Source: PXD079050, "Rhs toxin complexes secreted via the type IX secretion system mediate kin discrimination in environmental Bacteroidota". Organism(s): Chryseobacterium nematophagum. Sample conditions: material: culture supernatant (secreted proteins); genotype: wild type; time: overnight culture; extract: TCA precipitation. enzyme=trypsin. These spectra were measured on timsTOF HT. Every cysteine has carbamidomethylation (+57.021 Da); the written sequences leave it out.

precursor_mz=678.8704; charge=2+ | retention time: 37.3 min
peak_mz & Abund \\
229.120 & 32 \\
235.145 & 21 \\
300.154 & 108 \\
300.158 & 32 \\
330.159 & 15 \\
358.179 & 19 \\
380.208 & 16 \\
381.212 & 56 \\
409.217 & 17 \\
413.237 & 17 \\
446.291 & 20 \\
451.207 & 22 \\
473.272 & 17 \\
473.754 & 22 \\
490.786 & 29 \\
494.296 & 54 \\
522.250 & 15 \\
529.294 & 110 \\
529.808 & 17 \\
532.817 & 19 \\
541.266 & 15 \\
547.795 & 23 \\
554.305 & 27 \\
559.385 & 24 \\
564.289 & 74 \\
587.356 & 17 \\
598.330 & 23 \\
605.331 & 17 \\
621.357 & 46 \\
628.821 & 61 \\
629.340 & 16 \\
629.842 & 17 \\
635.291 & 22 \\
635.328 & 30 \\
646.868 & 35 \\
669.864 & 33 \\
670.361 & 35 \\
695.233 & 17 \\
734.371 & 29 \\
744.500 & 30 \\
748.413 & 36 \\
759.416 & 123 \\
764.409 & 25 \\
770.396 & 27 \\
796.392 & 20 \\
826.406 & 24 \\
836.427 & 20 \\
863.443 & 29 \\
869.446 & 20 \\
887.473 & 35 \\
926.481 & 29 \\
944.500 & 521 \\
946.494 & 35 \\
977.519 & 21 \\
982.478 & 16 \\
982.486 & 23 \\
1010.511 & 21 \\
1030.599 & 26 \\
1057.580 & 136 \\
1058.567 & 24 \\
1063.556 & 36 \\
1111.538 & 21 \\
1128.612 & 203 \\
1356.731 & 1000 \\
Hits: {"N[+0.9840]LAIGQHQLSFK": 0.99}
Precursor error: +4.8 ppm | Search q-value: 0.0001 | Observed mass: 1355.726 Da | Order not fixed by the main ion series: H7-Q8, F11-K12
Labelled peaks: 1356.731 = prec, 944.500 = y8, 1128.612 = y10, 1057.580 = y9, 759.416 = y6, 529.294 = y9++, 300.154 = b3, 381.212 = y3, 494.296 = y4, 621.357 = y11++, 1063.556 = b10, 670.361 = prec-NH3++, 887.473 = y7, 669.864 = prec-H2O++, 229.120 = b2, 863.443 = b8, 926.481 = y8-H2O, 598.330 = b6, 451.207 = int GQHQ, 869.446 = y7-H2O, 605.331 = y5-NH3, 413.237 = b4, 380.208 = y6++